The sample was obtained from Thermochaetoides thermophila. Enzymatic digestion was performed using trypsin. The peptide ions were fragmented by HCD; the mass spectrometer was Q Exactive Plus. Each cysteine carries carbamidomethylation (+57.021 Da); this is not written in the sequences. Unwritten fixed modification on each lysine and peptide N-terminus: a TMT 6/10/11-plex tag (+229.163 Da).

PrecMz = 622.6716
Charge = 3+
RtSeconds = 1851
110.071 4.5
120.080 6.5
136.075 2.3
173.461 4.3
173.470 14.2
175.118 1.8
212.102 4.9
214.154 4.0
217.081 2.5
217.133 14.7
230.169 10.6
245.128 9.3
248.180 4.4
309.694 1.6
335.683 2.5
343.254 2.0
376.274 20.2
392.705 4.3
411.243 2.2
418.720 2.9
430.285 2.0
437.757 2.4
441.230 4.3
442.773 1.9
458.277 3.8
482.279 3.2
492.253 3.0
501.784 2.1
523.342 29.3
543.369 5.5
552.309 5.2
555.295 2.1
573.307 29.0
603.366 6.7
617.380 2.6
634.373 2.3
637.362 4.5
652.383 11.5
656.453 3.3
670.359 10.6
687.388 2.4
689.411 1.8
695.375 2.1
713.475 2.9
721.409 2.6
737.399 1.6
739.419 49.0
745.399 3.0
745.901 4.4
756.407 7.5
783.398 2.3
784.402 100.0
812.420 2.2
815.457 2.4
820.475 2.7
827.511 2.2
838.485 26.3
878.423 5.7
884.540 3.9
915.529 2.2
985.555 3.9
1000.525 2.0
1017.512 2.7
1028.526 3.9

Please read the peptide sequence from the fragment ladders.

Precursor m/z 622.6716 at 3+ works out to 1864.993 Da neutral mass.

From a start of water plus a proton (19.018), the y ions read from the C-terminal end:
y1 376.274: +357.256 = K(+229.16)
y2 523.342: +147.068 = F
y3 652.383: +129.041 = E
y4 739.419: +87.036 = S
y5 838.485: +99.066 = V
y6 985.555: +147.070 = F
Delta (MH+ - last y): 880.45 = a gap (residues unknown)

b series, read from the N-terminus, starting from a proton (1.007):
b1 343.254: +342.247 = L/I with the terminal +229.16
b2 458.277: +115.023 = D
b3 573.307: +115.030 = D
b4 670.359: +97.052 = P
b5 784.402: +114.043 = N
b7 1028.526: +244.124 = a gap (could be F + P, or L/I + M, in either order)

Between the cleavages of b 784.402 and y 985.555, by the precursor mass: 97.05 = P

For the matched peptide, LDDPNPFVSEFK, the calculated mass is 1864.998 Da. The ladders do not distinguish L from I.

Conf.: 0.99
Ion assignments:
120.080 imm F
212.102 internal PN
217.081 internal SE
217.133 internal PF-CO
230.169 cleaved tag
245.128 internal PF
343.254 b1
376.274 y1
430.285 a2
458.277 b2
523.342 y2
555.295 b3-H2O
573.307 b3
634.373 y3-H2O
652.383 y3
670.359 b4
721.409 y4-H2O
739.419 y4
756.407 a5
784.402 b5
820.475 y5-H2O
838.485 y5
985.555 y6
1000.525 a7
1028.526 b7